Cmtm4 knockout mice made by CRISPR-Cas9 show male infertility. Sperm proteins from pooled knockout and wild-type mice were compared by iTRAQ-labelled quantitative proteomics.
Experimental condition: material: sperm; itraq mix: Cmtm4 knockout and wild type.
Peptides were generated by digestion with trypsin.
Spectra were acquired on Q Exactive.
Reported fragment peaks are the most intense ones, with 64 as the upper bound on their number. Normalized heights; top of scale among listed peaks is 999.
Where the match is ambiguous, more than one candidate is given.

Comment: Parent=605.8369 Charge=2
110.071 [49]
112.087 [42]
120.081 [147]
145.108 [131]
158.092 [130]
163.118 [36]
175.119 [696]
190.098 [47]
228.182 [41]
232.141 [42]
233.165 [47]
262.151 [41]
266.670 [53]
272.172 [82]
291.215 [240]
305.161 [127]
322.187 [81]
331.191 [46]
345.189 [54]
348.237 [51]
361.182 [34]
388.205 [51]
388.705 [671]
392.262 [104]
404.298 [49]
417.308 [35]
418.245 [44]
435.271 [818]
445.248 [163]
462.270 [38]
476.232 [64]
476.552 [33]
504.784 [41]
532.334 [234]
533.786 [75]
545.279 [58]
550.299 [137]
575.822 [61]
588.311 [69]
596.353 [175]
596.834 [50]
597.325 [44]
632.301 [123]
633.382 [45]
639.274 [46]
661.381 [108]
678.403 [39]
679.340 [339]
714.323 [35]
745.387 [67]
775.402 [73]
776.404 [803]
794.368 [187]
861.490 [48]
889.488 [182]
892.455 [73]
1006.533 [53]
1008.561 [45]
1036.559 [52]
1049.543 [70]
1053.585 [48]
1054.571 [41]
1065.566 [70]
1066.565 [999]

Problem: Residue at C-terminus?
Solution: Arginine, i.e. R.

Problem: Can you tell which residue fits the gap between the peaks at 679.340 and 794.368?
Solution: The residue mass of aspartate (D) is 115.027, which matches the gap of 115.028.

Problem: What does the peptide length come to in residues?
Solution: 7 amino acid residues.

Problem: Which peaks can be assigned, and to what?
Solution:
175.119,y1 +R
322.187,y2 +F
435.271,y3 +L
550.299,y4 +D
679.340,y5 +E
794.368,y6 +D
417.308,b1 +[+144.1021]-K[+144.1021]
532.334,b2 +D
661.381,b3 +E
776.404,b4 +D
388.705,b4++
889.488,b5 +L
445.248,b5++
1036.559,b6 +F
158.092,y1-NH3
305.161,y2-NH3
418.245,y3-NH3
633.382,a3
861.490,a5
1008.561,a6
596.834,parent-H2O++
597.325,parent-NH3++
112.087,imm R-NH3
120.081,imm F
145.108,whole tag

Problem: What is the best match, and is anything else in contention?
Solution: [+144.1021]-K[+144.1021]DEDLFR (0.99)